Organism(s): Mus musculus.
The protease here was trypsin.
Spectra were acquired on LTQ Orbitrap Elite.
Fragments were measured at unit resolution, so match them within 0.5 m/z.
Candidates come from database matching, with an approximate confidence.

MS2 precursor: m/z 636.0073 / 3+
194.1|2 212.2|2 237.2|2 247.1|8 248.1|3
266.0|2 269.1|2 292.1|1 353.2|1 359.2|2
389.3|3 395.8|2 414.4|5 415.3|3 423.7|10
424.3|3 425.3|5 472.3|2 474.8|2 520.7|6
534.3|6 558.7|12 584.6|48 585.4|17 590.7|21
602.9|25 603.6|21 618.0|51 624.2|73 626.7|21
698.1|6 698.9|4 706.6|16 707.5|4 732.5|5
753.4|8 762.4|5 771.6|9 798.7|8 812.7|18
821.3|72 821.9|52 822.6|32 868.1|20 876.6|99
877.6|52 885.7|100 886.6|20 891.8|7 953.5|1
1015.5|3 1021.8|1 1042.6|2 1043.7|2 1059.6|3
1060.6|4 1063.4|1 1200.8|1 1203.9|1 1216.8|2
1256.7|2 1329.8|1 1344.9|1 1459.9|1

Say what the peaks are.
y2: 212.2
b2-H2O: 247.1
b7++: 423.7
y4: 425.3
b8++: 472.3
b16+++: 584.6
y16+++: 590.7
y13++: 706.6
b13-H2O++: 732.5
b14++: 798.7
y15-H2O++: 812.7
y15++: 821.3
b16++ or y8: 876.6
y16++: 885.7
y10-H2O: 1042.6
y10-H2O iso1: 1043.7
y10: 1060.6
b11: 1216.8

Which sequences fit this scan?
1. K(+8.01)QTENAR(+10.01)PSGEK(+8.01)ENVGK(+8.01) | 99%

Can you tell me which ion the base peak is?
m/z 885.7: y16++, the last 16 residues (QTENARPSGEKENVGK), charge 2+.

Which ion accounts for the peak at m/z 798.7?
You are looking at b14++ at m/z 798.7, which corresponds to the first 14 residues (KQTENARPSGEKEN), charge 2+.